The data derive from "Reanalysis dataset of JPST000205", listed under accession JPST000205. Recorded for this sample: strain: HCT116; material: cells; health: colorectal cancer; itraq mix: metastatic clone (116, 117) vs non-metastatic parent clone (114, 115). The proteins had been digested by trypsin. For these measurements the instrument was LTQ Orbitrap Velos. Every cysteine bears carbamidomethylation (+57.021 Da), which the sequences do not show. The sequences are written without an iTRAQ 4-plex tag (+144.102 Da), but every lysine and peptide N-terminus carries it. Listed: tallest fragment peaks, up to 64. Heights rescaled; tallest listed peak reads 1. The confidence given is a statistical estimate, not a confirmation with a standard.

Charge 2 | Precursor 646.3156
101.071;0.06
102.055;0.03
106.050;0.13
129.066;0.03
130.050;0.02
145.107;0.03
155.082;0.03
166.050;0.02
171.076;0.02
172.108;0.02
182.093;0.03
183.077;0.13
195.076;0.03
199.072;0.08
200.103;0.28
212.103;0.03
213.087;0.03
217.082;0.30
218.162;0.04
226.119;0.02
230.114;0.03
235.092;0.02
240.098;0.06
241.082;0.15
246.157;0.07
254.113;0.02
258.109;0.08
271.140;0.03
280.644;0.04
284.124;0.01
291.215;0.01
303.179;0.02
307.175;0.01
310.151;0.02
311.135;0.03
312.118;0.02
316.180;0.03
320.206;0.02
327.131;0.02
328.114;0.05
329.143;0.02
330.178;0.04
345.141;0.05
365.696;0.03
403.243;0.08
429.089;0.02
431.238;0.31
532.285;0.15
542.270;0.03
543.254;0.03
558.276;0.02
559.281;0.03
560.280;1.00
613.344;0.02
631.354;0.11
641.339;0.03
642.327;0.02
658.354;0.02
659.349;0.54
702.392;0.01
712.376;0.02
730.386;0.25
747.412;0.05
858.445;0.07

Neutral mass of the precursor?
From (m/z − 1.00728) × 2 we get 1290.617 Da.

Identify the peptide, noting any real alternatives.
* TGQEVAQAQES (near certain, 99%)

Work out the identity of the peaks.
- Q immonium, 101.071
- E immonium, 102.055
- y1, 106.050
- internal AQ-CO, 172.108
- internal AQ, 200.103
- y2-H2O, 217.082
- a1, 218.162
- internal QE-CO, 230.114
- y2, 235.092
- internal QE-H2O, 240.098
- b1, 246.157
- internal QE, 258.109
- internal AQA, 271.140
- b2, 303.179
- internal AQE-H2O, 311.135
- internal AQE, 329.143
- y3-H2O, 345.141
- a3, 403.243
- b3, 431.238
- a4, 532.285
- b4-H2O, 542.270
- b4-NH3, 543.254
- b4, 560.280
- a5, 631.354
- b5-H2O, 641.339
- b5-NH3, 642.327
- b5, 659.349
- a6, 702.392
- b6-H2O, 712.376
- b6, 730.386
- b7, 858.445

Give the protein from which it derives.
Protein FAM107B (FAM107B, Q9H098), residues 121 to 131.